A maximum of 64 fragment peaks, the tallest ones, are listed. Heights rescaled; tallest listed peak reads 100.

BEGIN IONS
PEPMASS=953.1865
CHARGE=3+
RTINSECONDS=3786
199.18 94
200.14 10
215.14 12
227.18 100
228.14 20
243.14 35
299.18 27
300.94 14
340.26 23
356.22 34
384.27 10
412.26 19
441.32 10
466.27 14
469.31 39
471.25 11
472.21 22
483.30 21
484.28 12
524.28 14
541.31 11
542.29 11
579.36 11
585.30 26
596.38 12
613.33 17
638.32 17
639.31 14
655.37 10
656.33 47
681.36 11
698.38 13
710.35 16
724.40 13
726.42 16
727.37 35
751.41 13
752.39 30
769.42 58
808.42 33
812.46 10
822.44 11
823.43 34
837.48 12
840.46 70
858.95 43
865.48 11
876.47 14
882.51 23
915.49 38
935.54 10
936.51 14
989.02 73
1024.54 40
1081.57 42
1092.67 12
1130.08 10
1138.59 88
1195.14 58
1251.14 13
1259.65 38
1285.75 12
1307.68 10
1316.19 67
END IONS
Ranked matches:
  IILELNNAFITPIEREDMLELTNR (90%)
Molecular formula: C126H209N33O40S
Calculated mass: 2856.5055 Da
Intensity explained: 55%
Cleavages seen: 11 of 23
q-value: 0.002
Precursor neutral mass: 2856.538 Da
Ion assignments: 876.47 y7, 808.42 y13²⁺, 858.95 y14²⁺ +T, 915.49 y15²⁺ +I, 989.02 y16²⁺ +F, 1024.54 y17²⁺ +A, 1081.57 y18²⁺ +N, 1138.59 y19²⁺ +N, 1195.14 y20²⁺ +L, 1259.65 y21²⁺ +E, 1316.19 y22²⁺ +L, 227.18 b2 +II, 340.26 b3 +L, 469.31 b4 +E, 1130.08 y19-NH3²⁺, 1251.14 y21-NH3²⁺, 1307.68 y22-NH3²⁺, 199.18 a2, 441.32 a4, 200.14 internal LN-CO, 215.14 internal IT, 228.14 internal LN, 243.14 internal LE, 356.22 internal ILE

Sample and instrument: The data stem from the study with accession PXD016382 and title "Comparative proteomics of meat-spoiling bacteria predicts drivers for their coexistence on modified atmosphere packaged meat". The sample: material: bacterial cells; medium: meat simulation medium; time: exponential growth phase. Proteins were digested with trypsin. Instrument and fragmentation method: Q Exactive HF-X, HCD.